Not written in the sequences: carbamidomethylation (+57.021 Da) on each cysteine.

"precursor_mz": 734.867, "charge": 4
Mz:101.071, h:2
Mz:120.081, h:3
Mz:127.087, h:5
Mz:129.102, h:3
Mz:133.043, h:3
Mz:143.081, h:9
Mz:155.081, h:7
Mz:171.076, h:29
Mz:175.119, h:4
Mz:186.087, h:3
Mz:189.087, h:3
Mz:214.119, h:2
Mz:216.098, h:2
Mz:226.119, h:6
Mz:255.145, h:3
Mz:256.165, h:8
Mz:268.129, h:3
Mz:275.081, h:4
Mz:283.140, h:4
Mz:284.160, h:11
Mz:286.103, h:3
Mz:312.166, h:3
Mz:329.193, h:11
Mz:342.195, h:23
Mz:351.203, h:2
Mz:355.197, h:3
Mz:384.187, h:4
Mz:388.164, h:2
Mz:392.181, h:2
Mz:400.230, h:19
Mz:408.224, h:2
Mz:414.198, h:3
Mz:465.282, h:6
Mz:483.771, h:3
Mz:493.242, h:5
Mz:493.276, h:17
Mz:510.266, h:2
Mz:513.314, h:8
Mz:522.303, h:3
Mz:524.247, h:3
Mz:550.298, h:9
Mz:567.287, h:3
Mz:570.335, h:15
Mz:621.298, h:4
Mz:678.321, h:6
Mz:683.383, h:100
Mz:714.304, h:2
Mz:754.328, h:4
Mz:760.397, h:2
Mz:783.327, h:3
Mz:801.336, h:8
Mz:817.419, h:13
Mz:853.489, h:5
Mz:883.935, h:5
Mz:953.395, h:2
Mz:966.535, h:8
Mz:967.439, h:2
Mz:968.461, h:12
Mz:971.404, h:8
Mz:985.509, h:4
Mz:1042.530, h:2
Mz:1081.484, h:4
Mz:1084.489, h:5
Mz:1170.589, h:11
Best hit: GPAGPIGPP[Oxidation]GPAGQP[Oxidation]GDKGEGGSP[Oxidation]GLP[Oxidation]GIAGPR
Assignment confidence: moderate, 70%
Precursor neutral mass: 2935.439 Da
Annotated peaks: 175.12: y1; 329.19: y3; 400.23: y4; 513.31: y5; 570.34: y6; 683.38: y7; 342.20: y7++; 853.49: y9; 966.54: y10; 483.77: y10++; 883.94: y19++; 155.08: b2; 226.12: b3; 283.14: b4; 493.28: b6; 550.30: b7; 760.40: b9; 817.42: b10; 985.51: b12; 1042.53: b13; 1170.59: b14; 255.15: y2-NH3; 312.17: y3-NH3; 127.09: a2; 465.28: a6; 522.30: a7; 143.08: internal-P[Oxidation]G-CO; 171.08: internal-P[Oxidation]G; 186.09: internal-GQ; 268.13: internal-GPP[Oxidation]; 284.16: internal-P[Oxidation]GL; 286.10: internal-P[Oxidation]GD; 355.20: internal-P[Oxidation]GIA; 414.20: internal-P[Oxidation]GDK; 493.24: internal-PP[Oxidation]GPAG; 524.25: internal-P[Oxidation]GPAGQ; 101.07: immonium Q

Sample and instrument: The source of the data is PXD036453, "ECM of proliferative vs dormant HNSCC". Organisms in this study: Homo sapiens and Mus musculus. Sample details: strain: HEp3; material: tumor xenograft; health: head and neck squamous cell carcinoma; tumor state: proliferative; extract: decellularized ECM-enriched insoluble fraction. Protein digestion was performed with trypsin. The instrument used was LTQ Orbitrap Velos.